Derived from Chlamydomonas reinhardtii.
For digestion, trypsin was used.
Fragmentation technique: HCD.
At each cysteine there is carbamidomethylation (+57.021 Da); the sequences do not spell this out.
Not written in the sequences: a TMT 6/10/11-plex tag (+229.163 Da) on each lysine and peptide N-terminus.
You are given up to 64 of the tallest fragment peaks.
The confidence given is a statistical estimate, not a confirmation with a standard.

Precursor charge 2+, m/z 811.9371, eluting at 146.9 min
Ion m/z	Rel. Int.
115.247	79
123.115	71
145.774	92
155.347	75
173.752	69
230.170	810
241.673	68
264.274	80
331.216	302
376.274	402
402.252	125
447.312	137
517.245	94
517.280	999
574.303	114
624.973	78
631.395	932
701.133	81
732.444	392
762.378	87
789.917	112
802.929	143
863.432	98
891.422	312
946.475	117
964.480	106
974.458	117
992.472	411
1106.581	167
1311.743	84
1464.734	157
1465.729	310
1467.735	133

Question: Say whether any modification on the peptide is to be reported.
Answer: Negative.

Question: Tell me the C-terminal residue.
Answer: K (lysine).

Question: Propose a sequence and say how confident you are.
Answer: TADGSTETPSAK (0.99)

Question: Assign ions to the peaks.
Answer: {"y1": 376.274, "y2": 447.312, "y4": 631.395, "y5": 732.444, "y9": 1106.581, "b1": 331.216, "b2": 402.252, "b3": 517.280, "b4": 574.303, "b6": 762.378, "b7": 891.422, "b8": 992.472, "b8-H2O": 974.458, "a7": 863.432, "a8": 964.480, "precursor-H2O²⁺": 802.929, "tag ion": 230.170}

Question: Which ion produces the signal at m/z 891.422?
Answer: m/z 891.422 represents b7, namely the first 7 residues (TADGSTE), charge 1+.

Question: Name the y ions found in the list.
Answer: y1, y2, y4, y5 and y9.